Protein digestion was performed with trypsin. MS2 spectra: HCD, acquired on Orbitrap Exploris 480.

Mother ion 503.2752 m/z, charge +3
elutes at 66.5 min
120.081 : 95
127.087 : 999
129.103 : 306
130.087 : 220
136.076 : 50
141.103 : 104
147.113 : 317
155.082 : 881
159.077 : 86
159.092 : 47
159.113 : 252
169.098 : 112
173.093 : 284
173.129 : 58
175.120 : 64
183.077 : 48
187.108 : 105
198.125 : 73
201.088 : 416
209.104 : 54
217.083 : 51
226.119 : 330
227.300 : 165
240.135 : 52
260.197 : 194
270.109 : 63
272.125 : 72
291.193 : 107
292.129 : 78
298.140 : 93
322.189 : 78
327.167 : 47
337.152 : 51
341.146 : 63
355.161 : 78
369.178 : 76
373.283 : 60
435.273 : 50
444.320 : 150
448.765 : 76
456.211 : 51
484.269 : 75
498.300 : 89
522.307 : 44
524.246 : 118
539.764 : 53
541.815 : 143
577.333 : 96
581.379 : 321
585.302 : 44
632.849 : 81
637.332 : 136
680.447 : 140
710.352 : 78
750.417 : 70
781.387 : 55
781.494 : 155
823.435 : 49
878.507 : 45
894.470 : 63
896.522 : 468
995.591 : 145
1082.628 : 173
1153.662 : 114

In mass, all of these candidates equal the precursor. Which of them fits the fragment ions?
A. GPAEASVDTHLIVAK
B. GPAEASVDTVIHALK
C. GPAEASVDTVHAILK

Select C (GPAEASVDTVHAILK). Matched fragment ions of the b and y series: 16 for A, 17 for B and 19 for C.

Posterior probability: 99%
Labelled peaks: 147.11 is y(1), 260.20 is y(2), 373.28 is y(3), 444.32 is y(4), 581.38 is y(5), 291.19 is y(5)^2, 680.45 is y(6), 781.49 is y(7), 896.52 is y(8), 448.77 is y(8)^2, 995.59 is y(9), 498.30 is y(9)^2, 1082.63 is y(10), 541.82 is y(10)^2, 1153.66 is y(11), 577.33 is y(11)^2, 484.27 is y(14)^3, 155.08 is b(2), 226.12 is b(3), 355.16 is b(4), 129.10 is y(1)-H2O, 130.09 is y(1)-NH3, 878.51 is y(8)-H2O, 632.85 is y(12)-H2O^2, 337.15 is b(4)-H2O, 127.09 is a(2), 198.13 is a(3), 327.17 is a(4), 141.10 is int(PA-CO), 159.08 is int(AS), 159.11 is int(SV-CO), 169.10 is int(PA), 173.09 is int(AE-CO), 183.08 is int(AE-H2O), 187.11 is int(SV), 201.09 is int(AE), 209.10 is int(HA), 217.08 is int(DT), 272.13 is int(AEA), 298.14 is int(PAE), 322.19 is int(HAI), 369.18 is int(PAEA), 435.27 is int(HAIL), 456.21 is int(PAEAS)